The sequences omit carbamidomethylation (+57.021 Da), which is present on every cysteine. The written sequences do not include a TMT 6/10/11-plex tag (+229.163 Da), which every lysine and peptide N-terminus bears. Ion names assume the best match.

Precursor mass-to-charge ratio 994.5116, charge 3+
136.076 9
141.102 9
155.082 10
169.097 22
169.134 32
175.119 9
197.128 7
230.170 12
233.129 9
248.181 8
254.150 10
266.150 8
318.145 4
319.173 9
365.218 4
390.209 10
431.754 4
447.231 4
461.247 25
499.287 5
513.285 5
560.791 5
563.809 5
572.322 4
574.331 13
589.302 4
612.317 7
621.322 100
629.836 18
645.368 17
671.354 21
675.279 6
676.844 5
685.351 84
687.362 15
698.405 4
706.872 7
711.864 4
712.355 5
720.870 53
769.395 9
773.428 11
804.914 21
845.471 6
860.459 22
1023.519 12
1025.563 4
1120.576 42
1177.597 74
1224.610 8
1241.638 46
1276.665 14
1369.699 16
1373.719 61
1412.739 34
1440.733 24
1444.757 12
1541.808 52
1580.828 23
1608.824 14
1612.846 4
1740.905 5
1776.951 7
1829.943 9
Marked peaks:
175.119,y1+
319.173,y3+
390.209,y4+
461.247,y5+
574.331,y6+
645.368,y7+
773.428,y8+
860.459,y9+
1023.519,y10+
1120.576,y11+
560.791,y11++
1177.597,y12+
589.302,y12++
1276.665,y13+
1373.719,y14+
687.362,y14++
1444.757,y15+
1541.808,y16+
1612.846,y17+
1740.905,y18+
431.754,b5++
1025.563,b6+
513.285,b6++
563.809,b7++
1241.638,b8+
621.322,b8++
1369.699,b9+
685.351,b9++
1440.733,b10+
720.870,b10++
769.395,b11++
1608.824,b12+
804.914,b12++
629.836,y13-H2O++
698.405,b4-NH3+
845.471,b5-NH3+
1224.610,b8-NH3+
612.317,b8-H2O++
676.844,b9-NH3++
711.864,b10-H2O++
712.355,b10-NH3++
1412.739,a10+
1580.828,a12+
141.102,int(AP-CO)
155.082,int(GP)
169.097,int(AP)
169.134,int(PV-CO)
197.128,int(PV)
254.150,int(PVG)
266.150,int(PAP)
318.145,int(GPY)
365.218,int(PAPV)
136.076,immonium Y
230.170,cleaved tag
Rank 1: TREVFYTDQAPAPVGPYSQAIAASGR
Estimated probability: 99%
Modified residues: only the fixed ones; Molecular formula: C130[13C]4H206N35[15N]O41; Calculated mass: 2980.5246 Da; Explained intensity: 93%; Bond coverage: 20 of 25; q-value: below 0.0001; Protein match: YjgF-like protein (Synpcc7942_0972, Q31PL7); Measured neutral mass: 2980.513 Da; Order taken from the database: T1-F5, S24-G25

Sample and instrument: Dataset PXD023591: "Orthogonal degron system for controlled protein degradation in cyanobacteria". The origin of the sample is Synechococcus elongatus PCC 7942 = FACHB-805. Recorded for this sample: strain: PCC 7942; method: TMT labelling, nanoLC-MS/MS Q Exactive HF-X, HCD DDA; mixed conditions: uninduced, 2 h induced, 4 h induced degron system (3 replicates each). Digestion enzyme: trypsin.